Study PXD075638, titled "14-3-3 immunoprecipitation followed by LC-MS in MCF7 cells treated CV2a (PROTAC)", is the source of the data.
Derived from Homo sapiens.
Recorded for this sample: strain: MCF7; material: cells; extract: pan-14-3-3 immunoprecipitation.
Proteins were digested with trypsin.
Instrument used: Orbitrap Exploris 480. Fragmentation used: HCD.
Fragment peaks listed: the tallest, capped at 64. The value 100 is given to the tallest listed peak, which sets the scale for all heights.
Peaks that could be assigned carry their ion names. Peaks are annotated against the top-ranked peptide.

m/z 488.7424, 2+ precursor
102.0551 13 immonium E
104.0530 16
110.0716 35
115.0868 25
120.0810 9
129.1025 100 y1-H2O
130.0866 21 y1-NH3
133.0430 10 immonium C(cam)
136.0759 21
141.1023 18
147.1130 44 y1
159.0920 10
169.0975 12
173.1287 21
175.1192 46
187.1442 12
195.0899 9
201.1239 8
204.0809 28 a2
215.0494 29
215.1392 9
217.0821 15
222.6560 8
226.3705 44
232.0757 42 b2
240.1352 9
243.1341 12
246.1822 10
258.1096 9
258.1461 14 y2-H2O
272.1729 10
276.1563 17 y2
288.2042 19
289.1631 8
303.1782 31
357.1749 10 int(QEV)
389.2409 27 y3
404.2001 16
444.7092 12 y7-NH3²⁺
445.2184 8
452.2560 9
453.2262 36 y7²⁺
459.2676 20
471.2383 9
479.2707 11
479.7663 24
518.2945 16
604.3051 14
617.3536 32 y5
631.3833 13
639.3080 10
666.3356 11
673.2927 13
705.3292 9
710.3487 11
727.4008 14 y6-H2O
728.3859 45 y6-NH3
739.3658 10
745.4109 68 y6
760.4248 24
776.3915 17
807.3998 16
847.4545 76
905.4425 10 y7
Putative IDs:
* AC[Carbamidomethyl]QEVLEK 99%
Molecular formula: C40H69N11O15S
Calculated monoisotopic mass: 975.4695 Da
Matched intensity: 41%
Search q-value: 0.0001
Measured neutral mass: 975.470 Da
Residues whose order the peaks leave open: E4-V5